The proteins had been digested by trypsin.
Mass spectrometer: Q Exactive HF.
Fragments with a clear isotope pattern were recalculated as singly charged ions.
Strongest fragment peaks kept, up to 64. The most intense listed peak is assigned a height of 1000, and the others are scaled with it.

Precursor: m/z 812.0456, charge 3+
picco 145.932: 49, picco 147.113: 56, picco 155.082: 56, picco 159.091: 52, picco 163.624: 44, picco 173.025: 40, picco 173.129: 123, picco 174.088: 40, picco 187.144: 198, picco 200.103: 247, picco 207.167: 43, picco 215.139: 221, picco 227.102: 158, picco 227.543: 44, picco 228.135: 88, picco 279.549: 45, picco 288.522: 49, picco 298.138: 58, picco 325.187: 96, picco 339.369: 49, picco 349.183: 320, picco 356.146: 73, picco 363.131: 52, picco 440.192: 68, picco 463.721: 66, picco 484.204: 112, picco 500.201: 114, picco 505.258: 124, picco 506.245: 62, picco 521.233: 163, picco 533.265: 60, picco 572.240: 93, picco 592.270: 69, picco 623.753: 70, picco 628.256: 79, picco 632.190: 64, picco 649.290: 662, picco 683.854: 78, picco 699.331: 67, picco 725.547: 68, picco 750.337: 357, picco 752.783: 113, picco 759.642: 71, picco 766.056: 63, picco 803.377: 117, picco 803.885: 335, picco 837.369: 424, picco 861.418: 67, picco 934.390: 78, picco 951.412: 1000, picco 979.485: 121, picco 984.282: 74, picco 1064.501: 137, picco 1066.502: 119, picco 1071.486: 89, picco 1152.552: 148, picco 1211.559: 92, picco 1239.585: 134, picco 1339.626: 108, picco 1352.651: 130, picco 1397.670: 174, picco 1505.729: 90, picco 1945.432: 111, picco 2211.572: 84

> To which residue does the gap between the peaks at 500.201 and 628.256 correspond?
Here the gap is 128.055, a match for glutamine (Q) with its residue mass of 128.059.

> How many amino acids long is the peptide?
Peptide length = 24 residues.

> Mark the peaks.
349.183 [y3]; 521.233 [y5]; 592.270 [y6]; 649.290 [y7]; 750.337 [y8]; 837.369 [y9]; 951.412 [y10]; 1064.501 [y11]; 1211.559 [y12]; 1339.626 [y13]; 500.201 [b5]; 628.256 [b6]; 934.390 [y10-NH3]; 803.377 [y16-NH3^2]; 227.102 [int PE]; 228.135 [int VQ]; 325.187 [int PVQ]; 356.146 [int PEE]; 484.204 [int PEEQ]

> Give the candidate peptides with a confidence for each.
- GSPEEQSPSPVQFINSTGAGDSSR (0.99)

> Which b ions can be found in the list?
b5 and b6.

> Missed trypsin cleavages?
None present.